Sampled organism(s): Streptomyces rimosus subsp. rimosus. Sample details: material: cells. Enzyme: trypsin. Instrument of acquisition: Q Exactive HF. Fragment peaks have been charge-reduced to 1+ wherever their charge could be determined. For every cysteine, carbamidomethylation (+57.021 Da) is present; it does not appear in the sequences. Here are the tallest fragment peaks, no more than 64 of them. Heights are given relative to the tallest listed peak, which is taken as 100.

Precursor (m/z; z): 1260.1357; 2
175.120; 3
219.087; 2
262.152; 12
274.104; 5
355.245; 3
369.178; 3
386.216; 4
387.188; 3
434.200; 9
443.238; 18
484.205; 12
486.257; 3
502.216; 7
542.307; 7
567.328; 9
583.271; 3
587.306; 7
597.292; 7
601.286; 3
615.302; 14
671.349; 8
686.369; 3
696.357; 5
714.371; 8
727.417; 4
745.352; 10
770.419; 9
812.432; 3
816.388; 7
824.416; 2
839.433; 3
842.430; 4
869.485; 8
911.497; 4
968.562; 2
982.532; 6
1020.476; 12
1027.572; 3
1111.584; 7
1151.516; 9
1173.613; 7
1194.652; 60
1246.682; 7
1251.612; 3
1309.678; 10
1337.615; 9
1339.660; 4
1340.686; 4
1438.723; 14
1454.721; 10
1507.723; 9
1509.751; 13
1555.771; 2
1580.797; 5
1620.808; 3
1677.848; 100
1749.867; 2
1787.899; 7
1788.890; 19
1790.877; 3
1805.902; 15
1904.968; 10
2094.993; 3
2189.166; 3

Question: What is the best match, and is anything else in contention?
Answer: DLSEGLVQPAAEDPEVVVEVGPGGR
Confidence in the match: 99%

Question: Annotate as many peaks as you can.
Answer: [(175.120, "y1 +R"), (386.216, "y4 +PGG"), (443.238, "y5 +G"), (542.307, "y6 +V"), (671.349, "y7 +E"), (770.419, "y8 +V"), (869.485, "y9 +V"), (968.562, "y10 +V"), (1194.652, "y12 +PE"), (1309.678, "y13 +D"), (1438.723, "y14 +E"), (1509.751, "y15 +A"), (1580.797, "y16 +A"), (1677.848, "y17 +P"), (839.433, "y17²⁺"), (1805.902, "y18 +Q"), (1904.968, "y19 +V"), (502.216, "b5"), (615.302, "b6 +L"), (714.371, "b7 +V"), (842.430, "b8 +Q"), (1749.867, "b17"), (1787.899, "y18-H2O"), (1788.890, "y18-NH3"), (484.205, "b5-H2O"), (597.292, "b6-H2O"), (696.357, "b7-H2O"), (824.416, "b8-H2O"), (587.306, "a6"), (274.104, "internal SEG"), (369.178, "internal PAAE"), (387.188, "internal LSEG")]

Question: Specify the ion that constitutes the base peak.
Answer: Identity of m/z 1677.848: y17 - the last 17 residues (PAAEDPEVVVEVGPGGR), charge 1+.

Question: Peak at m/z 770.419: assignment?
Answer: The signal at m/z 770.419 is annotated y8: the last 8 residues (VEVGPGGR), charge 1+.